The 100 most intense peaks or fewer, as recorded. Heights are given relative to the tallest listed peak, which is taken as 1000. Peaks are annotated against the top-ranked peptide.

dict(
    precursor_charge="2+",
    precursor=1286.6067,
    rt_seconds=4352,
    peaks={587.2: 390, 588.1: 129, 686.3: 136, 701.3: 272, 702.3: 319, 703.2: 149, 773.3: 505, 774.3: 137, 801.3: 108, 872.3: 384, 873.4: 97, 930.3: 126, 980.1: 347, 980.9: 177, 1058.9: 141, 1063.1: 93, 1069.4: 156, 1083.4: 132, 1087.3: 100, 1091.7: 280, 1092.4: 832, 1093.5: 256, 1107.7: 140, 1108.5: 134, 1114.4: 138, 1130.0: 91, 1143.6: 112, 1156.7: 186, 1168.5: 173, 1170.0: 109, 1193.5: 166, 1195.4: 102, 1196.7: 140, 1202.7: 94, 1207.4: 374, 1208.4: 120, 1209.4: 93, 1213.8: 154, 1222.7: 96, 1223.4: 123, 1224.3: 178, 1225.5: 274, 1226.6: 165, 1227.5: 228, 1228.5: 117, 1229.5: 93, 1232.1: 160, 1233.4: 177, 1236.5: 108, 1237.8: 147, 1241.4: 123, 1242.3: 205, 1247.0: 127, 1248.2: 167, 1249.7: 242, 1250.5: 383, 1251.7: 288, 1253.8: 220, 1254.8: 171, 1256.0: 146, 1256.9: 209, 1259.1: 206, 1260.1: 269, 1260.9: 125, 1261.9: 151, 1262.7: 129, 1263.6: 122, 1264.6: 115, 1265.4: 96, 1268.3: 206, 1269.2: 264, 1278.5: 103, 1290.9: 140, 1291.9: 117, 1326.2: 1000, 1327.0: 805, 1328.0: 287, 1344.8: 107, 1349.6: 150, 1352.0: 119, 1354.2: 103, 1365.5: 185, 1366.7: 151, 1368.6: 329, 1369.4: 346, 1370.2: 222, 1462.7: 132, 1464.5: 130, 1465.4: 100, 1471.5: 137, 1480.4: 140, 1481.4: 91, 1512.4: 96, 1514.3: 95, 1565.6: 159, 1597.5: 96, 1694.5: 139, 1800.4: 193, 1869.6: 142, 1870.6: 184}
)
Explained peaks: 587.2: y5; 686.3: y6 +V; 773.3: y7 +S; 872.3: y8 +V; 1092.4: y10 +GY; 1207.4: y11 +D; 1278.5: y12 +A; 1349.6: y13 +A; 1464.5: y14 +D; 1565.6: y15 +T; 1108.5: b9; 1223.4: b10 +D; 1365.5: b12 +AA; 1480.4: b13 +D; 1195.4: a10; 588.1: y5 13C; 774.3: y7 13C; 873.4: y8 13C; 1093.5: y10 13C; 1208.4: y11 13C; 1366.7: b12 13C; 1465.4: y14 13C; 1481.4: b13 13C
Interpretation: LFEPIYDETDAADGYVSVEVSPR
How sure: secure
Other candidates: n/a
Theoretical neutral mass: 2571.2017 Da | Explained intensity: 25% | Cleavages seen: 10 of 22

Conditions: Digest: trypsin. Method used for fragmentation: CID. MS2 resolution: low (0.5 m/z tolerance).